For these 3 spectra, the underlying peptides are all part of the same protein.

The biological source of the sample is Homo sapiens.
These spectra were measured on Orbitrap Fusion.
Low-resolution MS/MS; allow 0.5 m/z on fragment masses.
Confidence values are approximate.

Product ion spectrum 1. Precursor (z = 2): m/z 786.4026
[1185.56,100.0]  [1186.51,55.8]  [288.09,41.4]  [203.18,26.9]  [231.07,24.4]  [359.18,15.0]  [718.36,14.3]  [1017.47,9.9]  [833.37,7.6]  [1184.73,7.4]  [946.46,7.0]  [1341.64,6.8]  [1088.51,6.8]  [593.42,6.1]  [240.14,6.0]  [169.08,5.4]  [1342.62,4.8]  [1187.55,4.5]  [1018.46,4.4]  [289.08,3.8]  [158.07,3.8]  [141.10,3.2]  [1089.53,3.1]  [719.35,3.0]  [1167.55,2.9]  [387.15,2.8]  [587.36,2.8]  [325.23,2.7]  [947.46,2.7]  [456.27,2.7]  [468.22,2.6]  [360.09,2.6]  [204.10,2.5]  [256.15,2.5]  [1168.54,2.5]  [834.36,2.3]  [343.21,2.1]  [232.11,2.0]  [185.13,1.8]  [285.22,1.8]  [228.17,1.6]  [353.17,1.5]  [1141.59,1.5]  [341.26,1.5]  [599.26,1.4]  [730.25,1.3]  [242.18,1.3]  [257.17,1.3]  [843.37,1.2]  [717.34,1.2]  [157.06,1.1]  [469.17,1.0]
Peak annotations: 185.13: y1; 242.18: y2; 343.21: y3; 587.36: y5; 718.36: y6; 833.37: y7; 946.46: y8; 1017.47: y9; 1185.56: y11; 593.42: y11 2+; 1341.64: y13; 231.07: b2; 288.09: b3; 387.15: b4; 325.23: y3-H2O; 1167.55: y11-H2O; 203.18: a2; 359.18: a4; 719.35: y6 isotope; 834.36: y7 isotope; 947.46: y8 isotope; 1018.46: y9 isotope; 1186.51: y11 isotope; 1342.62: y13 isotope
Putative IDs:
1. MVGVPAALDMMLTGR[Label:13C(6)15N(4)]: almost certain, 99%

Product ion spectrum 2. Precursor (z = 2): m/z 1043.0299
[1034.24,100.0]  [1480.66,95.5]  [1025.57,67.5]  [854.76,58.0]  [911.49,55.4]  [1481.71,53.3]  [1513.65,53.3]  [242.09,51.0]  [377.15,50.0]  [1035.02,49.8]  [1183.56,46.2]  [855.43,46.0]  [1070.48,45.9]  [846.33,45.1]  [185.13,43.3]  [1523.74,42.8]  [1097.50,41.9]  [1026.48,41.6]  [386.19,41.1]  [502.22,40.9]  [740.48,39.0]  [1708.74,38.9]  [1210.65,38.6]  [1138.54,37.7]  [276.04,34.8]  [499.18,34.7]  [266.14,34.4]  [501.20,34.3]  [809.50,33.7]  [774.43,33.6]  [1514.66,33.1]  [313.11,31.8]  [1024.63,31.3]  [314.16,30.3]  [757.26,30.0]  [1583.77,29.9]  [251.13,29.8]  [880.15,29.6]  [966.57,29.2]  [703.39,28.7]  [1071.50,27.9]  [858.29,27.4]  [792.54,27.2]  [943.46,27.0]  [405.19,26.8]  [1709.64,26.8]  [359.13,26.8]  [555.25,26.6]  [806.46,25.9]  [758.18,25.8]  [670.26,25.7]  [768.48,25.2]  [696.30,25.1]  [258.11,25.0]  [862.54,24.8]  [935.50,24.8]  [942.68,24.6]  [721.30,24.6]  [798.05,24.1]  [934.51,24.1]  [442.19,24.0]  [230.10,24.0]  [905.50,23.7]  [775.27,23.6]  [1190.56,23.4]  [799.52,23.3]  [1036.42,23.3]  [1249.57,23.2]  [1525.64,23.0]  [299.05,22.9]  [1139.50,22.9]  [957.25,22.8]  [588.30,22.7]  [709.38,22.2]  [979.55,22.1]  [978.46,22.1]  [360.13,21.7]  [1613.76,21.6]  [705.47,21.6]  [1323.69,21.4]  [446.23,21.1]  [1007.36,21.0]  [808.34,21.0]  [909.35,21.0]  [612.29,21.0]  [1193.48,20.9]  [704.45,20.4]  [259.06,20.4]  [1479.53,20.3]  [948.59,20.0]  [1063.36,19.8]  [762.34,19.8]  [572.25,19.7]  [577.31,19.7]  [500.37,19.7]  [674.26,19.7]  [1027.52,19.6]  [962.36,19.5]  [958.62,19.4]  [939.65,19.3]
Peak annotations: 405.19: y3; 502.22: y4; 703.39: y6; 774.43: y7; 911.49: y8; 1026.48: y9; 1097.50: y10; 1210.65: y11; 1323.69: y12; 806.46: y14 2+; 1708.74: y15; 854.76: y15 2+; 905.50: y16 2+; 276.04: b2; 377.15: b3; 762.34: b6; 1583.77: b14; 572.25: y5-NH3; 258.11: b2-H2O; 359.13: b3-H2O; 858.29: b7-NH3; 1479.53: b13-NH3; 446.23: a4; 1034.24: prec-H2O 2+; 1027.52: y9 isotope; 1709.64: y15 isotope
Putative IDs:
1. QFTPC[Carbamidomethyl]QLLADHANSPNK[Label:13C(6)15N(2)]K[Label:13C(6)15N(2)]: almost certain, 99%

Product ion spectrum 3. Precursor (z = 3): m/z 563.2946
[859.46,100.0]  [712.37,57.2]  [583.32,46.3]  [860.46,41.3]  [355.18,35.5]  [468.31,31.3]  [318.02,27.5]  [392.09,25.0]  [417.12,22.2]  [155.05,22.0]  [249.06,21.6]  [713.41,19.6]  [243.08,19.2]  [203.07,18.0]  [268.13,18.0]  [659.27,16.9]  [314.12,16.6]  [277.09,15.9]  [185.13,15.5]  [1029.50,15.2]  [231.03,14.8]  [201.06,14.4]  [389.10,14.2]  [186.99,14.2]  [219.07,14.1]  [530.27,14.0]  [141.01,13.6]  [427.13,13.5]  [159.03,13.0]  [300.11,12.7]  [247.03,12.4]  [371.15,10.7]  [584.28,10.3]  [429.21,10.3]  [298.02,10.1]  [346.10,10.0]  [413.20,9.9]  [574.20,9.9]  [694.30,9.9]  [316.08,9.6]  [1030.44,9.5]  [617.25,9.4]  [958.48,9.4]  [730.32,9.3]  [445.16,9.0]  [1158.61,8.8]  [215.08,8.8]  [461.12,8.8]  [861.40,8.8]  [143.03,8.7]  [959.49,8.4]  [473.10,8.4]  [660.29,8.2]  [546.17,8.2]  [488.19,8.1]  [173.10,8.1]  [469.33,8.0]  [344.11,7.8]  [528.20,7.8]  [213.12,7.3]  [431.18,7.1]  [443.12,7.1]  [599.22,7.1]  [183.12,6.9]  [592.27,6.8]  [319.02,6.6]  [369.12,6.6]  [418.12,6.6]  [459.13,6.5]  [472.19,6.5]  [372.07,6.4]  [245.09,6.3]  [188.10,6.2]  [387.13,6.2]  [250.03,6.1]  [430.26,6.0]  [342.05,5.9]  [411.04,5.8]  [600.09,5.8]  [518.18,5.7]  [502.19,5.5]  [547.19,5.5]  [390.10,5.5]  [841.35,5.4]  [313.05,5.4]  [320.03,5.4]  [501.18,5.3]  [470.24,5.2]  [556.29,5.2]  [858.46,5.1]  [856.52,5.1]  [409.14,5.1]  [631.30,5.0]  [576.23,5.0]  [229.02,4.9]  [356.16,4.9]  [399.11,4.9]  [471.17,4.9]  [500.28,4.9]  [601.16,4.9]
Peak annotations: 155.05: y1; 268.13: y2; 355.18: y3; 468.31: y4; 583.32: y5; 712.37: y6; 859.46: y7; 958.48: y8; 1029.50: y9; 1158.61: y10; 186.99: b2; 318.02: b3; 417.12: b4; 530.27: b5; 659.27: b6; 730.32: b7; 694.30: y6-H2O; 841.35: y7-H2O; 300.11: b3-H2O; 399.11: b4-H2O; 159.03: a2; 389.10: a4; 502.19: a5; 631.30: a6; 356.16: y3 isotope; 418.12: b4 isotope; 469.33: y4 isotope; 584.28: y5 isotope; 660.29: b6 isotope; 713.41: y6 isotope; 860.46: y7 isotope; 1030.44: y9 isotope
Putative IDs:
1. ADMVIEAVFEDLSLK[Label:13C(6)15N(2)]: almost certain, 99%

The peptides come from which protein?
Trifunctional enzyme subunit alpha, mitochondrial (HADHA, P40939).

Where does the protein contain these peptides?
MVGVPAALDMMLTGR (191-205), ADMVIEAVFEDLSLK (441-455), QFTPCQLLADHANSPNKK (743-760).

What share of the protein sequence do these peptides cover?
They account for 48 of the protein's 763 residues (6%).